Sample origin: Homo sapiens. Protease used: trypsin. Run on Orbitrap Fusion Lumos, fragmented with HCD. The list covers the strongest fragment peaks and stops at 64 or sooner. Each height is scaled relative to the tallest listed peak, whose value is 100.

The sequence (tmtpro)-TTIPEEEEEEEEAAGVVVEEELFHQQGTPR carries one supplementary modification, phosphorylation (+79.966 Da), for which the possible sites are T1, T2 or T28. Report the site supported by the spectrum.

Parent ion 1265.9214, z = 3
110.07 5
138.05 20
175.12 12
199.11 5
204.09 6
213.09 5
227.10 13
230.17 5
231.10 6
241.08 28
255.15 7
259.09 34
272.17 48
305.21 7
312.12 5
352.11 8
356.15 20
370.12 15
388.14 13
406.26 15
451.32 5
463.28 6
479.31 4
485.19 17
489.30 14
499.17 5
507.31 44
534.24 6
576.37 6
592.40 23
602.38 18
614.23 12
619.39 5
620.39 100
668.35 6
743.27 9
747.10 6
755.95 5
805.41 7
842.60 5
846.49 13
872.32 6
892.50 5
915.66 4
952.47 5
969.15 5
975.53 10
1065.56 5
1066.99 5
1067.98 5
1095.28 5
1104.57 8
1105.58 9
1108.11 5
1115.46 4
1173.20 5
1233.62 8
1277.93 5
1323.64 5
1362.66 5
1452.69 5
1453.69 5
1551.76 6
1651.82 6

The modification must be on T28, not on T2, to fit b2 at 507.31, b3 at 620.39 and b5 at 846.49. Looking at b1 at 406.26, b2 at 507.31 and b3 at 620.39, the match is with T28, not with T1. Site: T28. Peptide: (tmtpro)-TTIPEEEEEEEEAAGVVVEEELFHQQGT(ph)PR.

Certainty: confident, 99%
Fragment matches:
| m/z | ion |
|---|---|
| 620.39 | b3 |
| 272.17 | y2 |
| 507.31 | b2 |
| 259.09 | int(EE) |
| 241.08 | int(EE-18) |
| 592.40 | a3 |
| 356.15 | int(PEE) |
| 602.38 | b3-18 |
| 485.19 | int(PEEE) |
| 370.12 | int(EEE-18) |
| 406.26 | b1 |
| 489.30 | b2-18 |
| 227.10 | int(PE) |
| 388.14 | int(EEE) |
| 846.49 | b5 |
| 175.12 | y1 |
| 614.23 | int(PEEEE) |
| 975.53 | b6 |
| 743.27 | int(PEEEEE) |
| 1105.58 | b7 iso1 |
| 1104.57 | b7 |
| 1233.62 | b8 |
| 805.41 | y7-98 |
| 305.21 | whole tag |
| 255.15 | y2-17 |
| 231.10 | int(EE-28) |
| 668.35 | y6-98 |
| 1551.76 | y13-98 |
| 952.47 | y8-98 |
| 199.11 | int(PE-28) |
| 110.07 | imm(H) |
| 1362.66 | b9 |
| 1323.64 | y11-98 |
| 1453.69 | y12-98 iso1 |
| 1065.56 | y9-98 |
| 1452.69 | y12-98 |
| 479.31 | a2 |